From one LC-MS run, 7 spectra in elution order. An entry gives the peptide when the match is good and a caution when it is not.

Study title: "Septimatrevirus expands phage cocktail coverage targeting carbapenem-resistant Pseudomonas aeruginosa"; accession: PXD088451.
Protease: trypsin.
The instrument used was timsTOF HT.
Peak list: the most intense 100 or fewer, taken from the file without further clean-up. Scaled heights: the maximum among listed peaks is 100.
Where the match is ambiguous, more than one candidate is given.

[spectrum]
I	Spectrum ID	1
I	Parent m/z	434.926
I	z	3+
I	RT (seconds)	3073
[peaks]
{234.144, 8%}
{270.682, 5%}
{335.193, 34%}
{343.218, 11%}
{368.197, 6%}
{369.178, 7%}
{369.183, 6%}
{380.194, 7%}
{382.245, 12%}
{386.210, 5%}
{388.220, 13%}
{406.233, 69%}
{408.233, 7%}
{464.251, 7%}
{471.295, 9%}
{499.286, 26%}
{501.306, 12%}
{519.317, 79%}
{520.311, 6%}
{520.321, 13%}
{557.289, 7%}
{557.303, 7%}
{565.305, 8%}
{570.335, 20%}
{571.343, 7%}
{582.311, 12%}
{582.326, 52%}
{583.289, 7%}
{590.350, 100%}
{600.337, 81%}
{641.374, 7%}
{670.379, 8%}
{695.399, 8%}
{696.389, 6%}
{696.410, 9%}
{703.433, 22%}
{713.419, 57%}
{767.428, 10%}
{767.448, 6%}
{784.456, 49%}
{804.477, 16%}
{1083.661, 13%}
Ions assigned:
234.144  y2
335.193  y3
406.233  y4
519.317  y5
590.350  y6
703.433  y7
804.477  y8
386.210  b3
499.286  b4
600.337  b5
713.419  b6
784.456  b7
388.220  y4-H2O
501.306  y5-H2O
343.218  y7-H2O^2+
368.197  b3-H2O
369.178  b3-NH3
582.326  b5-H2O
695.399  b6-H2O
696.389  b6-NH3
767.428  b7-NH3
471.295  a4
520.321  y5 isotope
Possible sequences:
  AEK(cam)ITLALATSK [35%]
  (cam)-AEKITLALATSK [35%]
  none of these [30%]

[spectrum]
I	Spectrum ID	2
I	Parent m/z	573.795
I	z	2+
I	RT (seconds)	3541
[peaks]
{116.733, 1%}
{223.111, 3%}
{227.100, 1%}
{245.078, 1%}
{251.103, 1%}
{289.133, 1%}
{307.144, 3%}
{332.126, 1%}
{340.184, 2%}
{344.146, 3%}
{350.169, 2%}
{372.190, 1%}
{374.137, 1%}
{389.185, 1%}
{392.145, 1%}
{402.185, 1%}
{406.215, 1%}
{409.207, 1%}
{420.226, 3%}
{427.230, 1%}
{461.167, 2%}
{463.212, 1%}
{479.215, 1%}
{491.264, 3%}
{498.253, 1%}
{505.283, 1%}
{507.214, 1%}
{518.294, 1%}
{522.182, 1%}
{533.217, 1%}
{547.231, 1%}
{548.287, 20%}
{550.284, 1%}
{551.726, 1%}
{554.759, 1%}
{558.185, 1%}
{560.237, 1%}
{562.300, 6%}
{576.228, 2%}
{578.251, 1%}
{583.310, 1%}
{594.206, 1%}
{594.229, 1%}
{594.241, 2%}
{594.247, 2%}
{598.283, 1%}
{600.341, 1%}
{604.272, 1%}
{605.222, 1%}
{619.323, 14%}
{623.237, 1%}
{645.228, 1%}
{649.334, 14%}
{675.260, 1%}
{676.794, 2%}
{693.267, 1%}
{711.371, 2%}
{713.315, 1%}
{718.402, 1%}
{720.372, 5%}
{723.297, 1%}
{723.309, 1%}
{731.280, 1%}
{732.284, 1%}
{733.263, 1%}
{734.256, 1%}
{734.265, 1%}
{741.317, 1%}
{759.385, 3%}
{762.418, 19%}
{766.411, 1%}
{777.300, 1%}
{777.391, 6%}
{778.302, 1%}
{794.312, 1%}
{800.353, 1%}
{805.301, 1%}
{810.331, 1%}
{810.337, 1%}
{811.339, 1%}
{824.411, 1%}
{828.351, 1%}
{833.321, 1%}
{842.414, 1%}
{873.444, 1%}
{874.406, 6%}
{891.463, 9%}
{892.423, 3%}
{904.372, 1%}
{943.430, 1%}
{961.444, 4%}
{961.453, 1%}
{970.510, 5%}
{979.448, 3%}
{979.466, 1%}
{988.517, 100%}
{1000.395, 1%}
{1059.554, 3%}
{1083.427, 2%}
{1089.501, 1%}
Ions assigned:
406.215  y3
505.283  y4
562.300  y5
649.334  y6
762.418  y7
891.463  y8
988.517  y9
1059.554  y10
498.253  b5
389.185  y3-NH3
873.444  y8-H2O
970.510  y9-H2O
372.190  internal-SGVQ
583.310  internal-PELSGV
Possible sequences:
  SAPELSGVQMK [99%]
Mods: none; Elemental formula: C48H83N13O17S; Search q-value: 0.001; Order not shown by the fragments: Q9-K11

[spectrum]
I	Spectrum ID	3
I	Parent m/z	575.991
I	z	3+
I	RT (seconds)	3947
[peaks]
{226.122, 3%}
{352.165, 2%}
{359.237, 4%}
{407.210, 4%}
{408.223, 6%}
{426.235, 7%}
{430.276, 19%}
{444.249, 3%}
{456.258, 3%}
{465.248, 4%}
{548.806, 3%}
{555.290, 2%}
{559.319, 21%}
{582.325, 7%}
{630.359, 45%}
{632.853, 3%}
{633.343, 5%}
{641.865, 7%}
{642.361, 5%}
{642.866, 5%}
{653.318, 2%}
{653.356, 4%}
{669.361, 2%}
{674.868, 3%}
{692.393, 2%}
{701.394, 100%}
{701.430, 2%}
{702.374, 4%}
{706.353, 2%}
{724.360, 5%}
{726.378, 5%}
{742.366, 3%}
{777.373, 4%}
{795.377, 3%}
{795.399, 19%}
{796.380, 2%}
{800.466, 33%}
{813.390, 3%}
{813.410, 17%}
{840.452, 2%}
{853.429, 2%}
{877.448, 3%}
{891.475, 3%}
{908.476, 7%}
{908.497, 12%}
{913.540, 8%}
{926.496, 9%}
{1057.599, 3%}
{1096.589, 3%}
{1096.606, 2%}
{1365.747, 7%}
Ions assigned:
359.237  y3
430.276  y4
559.319  y5
630.359  y6
701.394  y7
800.466  y8
913.540  y9
1057.599  y11
641.865  y13^2+
692.393  y14^2+
444.249  b5
669.361  b7
726.378  b8
813.410  b9
926.496  b10
1096.606  b12
632.853  y13-H2O^2+
633.343  y13-NH3^2+
1365.747  y14-H2O
426.235  b5-H2O
795.399  b9-H2O
908.476  b10-H2O
582.325  internal-PQGSLV
Possible sequences:
  LAASTPQGSLVAAEAIAR [99%]
Mods: none; Elemental formula: C74H128N22O25; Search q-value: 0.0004; Order not shown by the fragments: L1-S4, P6-Q7, I16-R18

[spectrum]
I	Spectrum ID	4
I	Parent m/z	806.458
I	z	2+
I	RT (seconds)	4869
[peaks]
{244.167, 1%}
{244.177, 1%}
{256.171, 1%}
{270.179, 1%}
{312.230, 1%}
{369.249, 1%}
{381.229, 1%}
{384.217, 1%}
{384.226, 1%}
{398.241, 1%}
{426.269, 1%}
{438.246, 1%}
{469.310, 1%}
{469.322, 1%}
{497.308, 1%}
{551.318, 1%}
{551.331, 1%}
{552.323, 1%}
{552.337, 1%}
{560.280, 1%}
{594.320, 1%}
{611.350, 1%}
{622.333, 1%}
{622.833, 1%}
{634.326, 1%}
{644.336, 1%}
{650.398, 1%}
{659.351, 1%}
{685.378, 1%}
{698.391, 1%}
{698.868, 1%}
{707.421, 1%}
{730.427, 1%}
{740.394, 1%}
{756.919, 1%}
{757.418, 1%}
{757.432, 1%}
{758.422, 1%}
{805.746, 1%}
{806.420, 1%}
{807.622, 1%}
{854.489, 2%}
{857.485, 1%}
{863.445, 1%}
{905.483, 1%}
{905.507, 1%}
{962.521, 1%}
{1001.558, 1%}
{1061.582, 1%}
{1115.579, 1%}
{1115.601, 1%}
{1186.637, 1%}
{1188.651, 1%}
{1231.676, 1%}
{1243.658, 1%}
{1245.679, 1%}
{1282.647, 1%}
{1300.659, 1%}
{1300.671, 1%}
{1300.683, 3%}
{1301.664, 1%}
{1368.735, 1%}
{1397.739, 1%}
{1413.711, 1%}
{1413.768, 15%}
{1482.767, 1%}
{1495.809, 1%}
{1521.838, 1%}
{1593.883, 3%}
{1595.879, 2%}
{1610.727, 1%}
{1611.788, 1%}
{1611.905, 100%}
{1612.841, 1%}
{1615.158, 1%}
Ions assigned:
244.167  y2
381.229  y3
438.246  y4
551.331  y5
650.398  y6
707.421  y7
854.489  y8
1001.558  y9
1115.601  y10
1186.637  y11
1243.658  y12
622.333  y12^2+
1300.683  y13
1413.768  y14
756.919  y15^2+
312.230  b3
369.249  b4
426.269  b5
497.308  b6
611.350  b7
905.483  b9
1061.582  b11
1231.676  b13
1368.735  b14
698.868  y14-NH3^2+
1495.809  y15-NH3
594.320  b7-NH3
1611.905  parent
552.337  y5 isotope
622.833  y12^2+ isotope
Possible sequences:
  VVIGGANFFGVLGHPK [90%]
Mods: none; Elemental formula: C77H118N20O18; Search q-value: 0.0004; Order not shown by the fragments: P15-K16

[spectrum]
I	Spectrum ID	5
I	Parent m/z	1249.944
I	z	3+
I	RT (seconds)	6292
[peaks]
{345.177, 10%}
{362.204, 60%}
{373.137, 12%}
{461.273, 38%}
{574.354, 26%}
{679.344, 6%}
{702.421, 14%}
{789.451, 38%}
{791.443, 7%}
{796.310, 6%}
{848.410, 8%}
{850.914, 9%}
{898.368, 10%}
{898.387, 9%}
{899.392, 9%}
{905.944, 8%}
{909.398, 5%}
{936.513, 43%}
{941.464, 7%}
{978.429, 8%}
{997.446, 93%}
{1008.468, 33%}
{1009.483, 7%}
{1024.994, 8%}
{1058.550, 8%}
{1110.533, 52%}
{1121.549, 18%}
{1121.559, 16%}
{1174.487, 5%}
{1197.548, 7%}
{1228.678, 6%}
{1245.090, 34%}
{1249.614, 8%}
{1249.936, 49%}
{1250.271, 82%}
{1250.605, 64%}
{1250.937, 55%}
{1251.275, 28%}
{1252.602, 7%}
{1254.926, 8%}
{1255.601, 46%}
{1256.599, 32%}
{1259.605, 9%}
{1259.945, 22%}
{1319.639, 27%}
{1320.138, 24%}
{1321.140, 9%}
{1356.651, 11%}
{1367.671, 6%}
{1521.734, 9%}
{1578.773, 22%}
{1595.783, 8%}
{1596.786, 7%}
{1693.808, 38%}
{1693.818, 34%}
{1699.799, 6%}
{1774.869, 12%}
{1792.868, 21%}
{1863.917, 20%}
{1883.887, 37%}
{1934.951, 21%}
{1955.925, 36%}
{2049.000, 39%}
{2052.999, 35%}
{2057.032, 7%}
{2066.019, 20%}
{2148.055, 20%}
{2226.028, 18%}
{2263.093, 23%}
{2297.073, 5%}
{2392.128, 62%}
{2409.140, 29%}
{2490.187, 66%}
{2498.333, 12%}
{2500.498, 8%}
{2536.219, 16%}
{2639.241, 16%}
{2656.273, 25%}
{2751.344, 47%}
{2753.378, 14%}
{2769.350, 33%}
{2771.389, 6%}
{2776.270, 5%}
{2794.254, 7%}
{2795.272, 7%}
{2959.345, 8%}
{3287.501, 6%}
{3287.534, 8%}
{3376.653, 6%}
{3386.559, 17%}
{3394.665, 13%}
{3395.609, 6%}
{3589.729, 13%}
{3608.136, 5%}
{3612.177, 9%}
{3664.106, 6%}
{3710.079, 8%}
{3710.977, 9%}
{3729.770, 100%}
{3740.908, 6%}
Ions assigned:
362.204  y3
461.273  y4
574.354  y5
702.421  y6
789.451  y7
936.513  y8
905.944  y18^2+
941.464  y19^2+
2656.273  y26
2769.350  y27
2959.345  b29
3287.534  b32
3386.559  b33
345.177  y3-NH3
1521.734  y15-H2O
1578.773  y16-H2O
1693.808  y17-H2O
1792.868  y18-H2O
1863.917  y19-H2O
1934.951  y20-H2O
2049.000  y21-H2O
1024.994  y21-H2O^2+
2148.055  y22-H2O
2263.093  y23-H2O
2392.128  y24-H2O
2639.241  y26-NH3
1319.639  y26-H2O^2+
2751.344  y27-H2O
3376.653  y33-NH3
2794.254  b28-H2O
1249.936  parent^3+
1250.271  parent^3+ isotope
1250.605  parent^3+ 2nd isotope
1250.937  parent^3+ 3rd isotope
1320.138  y26-H2O^2+ isotope
2795.272  b28-H2O isotope
Possible sequences:
  N(-nh3)QEPEDALVLFVEDVNAAVDGSTDGGSVFSQLVQSK [25%]
  NQ(-nh3)EPEDALVLFVEDVNAAVDGSTDGGSVFSQLVQSK [10%]
  none of these [65%]

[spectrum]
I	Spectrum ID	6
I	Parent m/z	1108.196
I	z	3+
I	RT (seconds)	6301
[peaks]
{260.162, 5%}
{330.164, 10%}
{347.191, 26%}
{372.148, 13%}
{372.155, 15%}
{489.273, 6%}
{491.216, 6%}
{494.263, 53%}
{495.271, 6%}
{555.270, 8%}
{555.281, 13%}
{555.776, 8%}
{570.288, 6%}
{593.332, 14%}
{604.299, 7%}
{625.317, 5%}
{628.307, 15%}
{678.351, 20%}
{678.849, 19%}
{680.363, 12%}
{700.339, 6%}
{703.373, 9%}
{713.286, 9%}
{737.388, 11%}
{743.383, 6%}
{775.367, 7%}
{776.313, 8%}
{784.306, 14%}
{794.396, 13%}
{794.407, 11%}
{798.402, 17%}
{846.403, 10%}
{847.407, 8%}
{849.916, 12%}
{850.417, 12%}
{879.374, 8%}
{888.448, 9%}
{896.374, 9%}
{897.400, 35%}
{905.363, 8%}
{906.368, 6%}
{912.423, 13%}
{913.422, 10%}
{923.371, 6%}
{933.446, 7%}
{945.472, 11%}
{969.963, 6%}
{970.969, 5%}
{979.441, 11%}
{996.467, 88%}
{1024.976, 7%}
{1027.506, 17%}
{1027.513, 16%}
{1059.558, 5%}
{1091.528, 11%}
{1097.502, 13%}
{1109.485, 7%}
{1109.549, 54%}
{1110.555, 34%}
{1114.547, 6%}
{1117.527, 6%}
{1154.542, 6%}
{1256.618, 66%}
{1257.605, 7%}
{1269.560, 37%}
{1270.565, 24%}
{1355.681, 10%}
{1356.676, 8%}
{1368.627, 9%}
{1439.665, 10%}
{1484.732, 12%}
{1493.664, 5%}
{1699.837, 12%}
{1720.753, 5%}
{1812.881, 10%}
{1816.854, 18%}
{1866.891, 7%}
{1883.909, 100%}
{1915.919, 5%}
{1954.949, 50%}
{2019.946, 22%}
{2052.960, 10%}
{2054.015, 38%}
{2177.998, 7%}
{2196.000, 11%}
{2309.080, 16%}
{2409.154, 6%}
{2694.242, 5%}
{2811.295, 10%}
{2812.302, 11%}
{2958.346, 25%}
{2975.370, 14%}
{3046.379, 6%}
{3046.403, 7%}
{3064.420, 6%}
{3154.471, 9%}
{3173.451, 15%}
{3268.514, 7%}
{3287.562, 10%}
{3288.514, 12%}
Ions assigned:
260.162  y2
347.191  y3
494.263  y4
593.332  y5
680.363  y6
737.388  y7
794.407  y8
1097.502  y11
1154.542  y12
1269.560  y13
1368.627  y14
1439.665  y15
372.155  b3
713.286  b6
784.306  b7
897.400  b8
996.467  b9
1256.618  b11
1355.681  b12
1484.732  b13
1812.881  b16
1883.909  b17
1954.949  b18
2054.015  b19
330.164  y3-NH3
1493.664  y16-NH3
2196.000  y22-H2O
2309.080  y23-H2O
2409.154  y24-NH3
879.374  b8-H2O
979.441  b9-NH3
1091.528  b10-H2O
1866.891  b17-NH3
2811.295  b28-H2O
2958.346  b29-H2O
3046.379  b30-NH3
3173.451  b31-H2O
489.273  internal-LFVE
491.216  internal-FVED
495.271  y4 isotope
1270.565  y13 isotope
1356.676  b12 isotope
2812.302  b28-H2O isotope
Possible sequences:
  NQEPEDALVLFVEDVNAAVDGSTDGGSVFSQL [99%]
Mods: none; Elemental formula: C143H220N36O55; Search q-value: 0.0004; Order not shown by the fragments: N1-E3, P4-D6, L10-F11, D14-N16, S22-D24, Q31-L32

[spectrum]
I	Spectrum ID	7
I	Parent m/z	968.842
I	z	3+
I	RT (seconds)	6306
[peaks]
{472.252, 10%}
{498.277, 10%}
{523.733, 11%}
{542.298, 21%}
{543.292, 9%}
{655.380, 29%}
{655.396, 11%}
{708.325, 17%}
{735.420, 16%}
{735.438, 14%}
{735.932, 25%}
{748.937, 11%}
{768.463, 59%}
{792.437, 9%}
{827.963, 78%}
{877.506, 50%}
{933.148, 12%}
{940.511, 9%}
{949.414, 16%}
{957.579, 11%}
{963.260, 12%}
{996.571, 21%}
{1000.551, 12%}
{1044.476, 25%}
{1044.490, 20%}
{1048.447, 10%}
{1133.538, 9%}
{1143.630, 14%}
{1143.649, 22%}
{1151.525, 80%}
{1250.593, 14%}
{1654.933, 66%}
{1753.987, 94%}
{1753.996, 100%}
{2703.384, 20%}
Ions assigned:
708.325  y7
1151.525  y12
1250.593  y13
542.298  b6
655.380  b7
768.463  b8
996.571  b10
1143.649  b11
1654.933  b16
1753.987  b17
Possible sequences:
  SAIAQALLDLFLNVNAVPASSTGEAM(ox)TLA [90%]
Mods: oxidation on M26; Elemental formula: C127H210N32O43S; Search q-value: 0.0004; Order not shown by the fragments: S1-A6, D9-L10, L12-A16, P18-T22, G23-A29